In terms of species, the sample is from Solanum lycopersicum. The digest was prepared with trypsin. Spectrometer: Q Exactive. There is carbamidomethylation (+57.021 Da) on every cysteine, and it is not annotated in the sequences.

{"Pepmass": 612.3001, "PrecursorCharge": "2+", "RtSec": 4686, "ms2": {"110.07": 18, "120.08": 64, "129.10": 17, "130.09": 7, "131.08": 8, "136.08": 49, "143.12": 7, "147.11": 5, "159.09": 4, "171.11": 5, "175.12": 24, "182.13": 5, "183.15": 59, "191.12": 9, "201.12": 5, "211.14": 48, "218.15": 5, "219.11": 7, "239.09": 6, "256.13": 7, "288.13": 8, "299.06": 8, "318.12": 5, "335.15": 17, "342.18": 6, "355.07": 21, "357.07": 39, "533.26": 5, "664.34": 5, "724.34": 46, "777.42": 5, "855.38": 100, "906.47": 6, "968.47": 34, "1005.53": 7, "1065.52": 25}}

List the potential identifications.
#1 SAPLMLFECR (99%)

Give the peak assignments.
120.08 = immonium F, 131.08 = a2, 175.12 = y1, 183.15 = internal PL-CO, 211.14 = internal PL, 256.13 = b3, 318.12 = y2-NH3, 335.15 = y2, 342.18 = internal PLM, 533.26 = y8++, 724.34 = y5, 855.38 = y6, 968.47 = y7, 1065.52 = y8